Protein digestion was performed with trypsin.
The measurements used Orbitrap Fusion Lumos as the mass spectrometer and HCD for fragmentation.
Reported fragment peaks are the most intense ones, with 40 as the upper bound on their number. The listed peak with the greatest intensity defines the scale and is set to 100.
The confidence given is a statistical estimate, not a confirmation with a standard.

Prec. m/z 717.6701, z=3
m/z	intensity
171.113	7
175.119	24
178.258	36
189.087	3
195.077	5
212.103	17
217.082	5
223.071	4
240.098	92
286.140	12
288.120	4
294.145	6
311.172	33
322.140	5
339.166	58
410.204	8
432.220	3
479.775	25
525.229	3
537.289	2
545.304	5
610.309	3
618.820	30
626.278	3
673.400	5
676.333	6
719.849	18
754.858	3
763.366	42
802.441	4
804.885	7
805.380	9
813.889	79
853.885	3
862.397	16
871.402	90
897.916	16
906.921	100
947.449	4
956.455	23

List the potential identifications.
(-17.03)-QQVADTSSDYDREKLQER
Confidence: 0.99

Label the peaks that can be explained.
175.119 y1; 432.220 y3; 545.304 y4; 673.400 y5; 802.441 y6; 479.775 y7 2+; 537.289 y8 2+; 618.820 y9 2+; 676.333 y10 2+; 719.849 y11 2+; 763.366 y12 2+; 813.889 y13 2+; 871.402 y14 2+; 906.921 y15 2+; 956.455 y16 2+; 240.098 b2; 339.166 b3; 410.204 b4; 525.229 b5; 626.278 b6; 610.309 y9-NH3 2+; 754.858 y12-NH3 2+; 804.885 y13-H2O 2+; 805.380 y13-NH3 2+; 862.397 y14-H2O 2+; 897.916 y15-H2O 2+; 947.449 y16-H2O 2+; 223.071 b2-NH3; 322.140 b3-NH3; 212.103 a2; 311.172 a3; 171.113 int(VA); 189.087 int(TS); 217.082 int(DT); 286.140 int(VAD); 288.120 int(ADT)

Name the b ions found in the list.
b2, b3, b4, b5 and b6.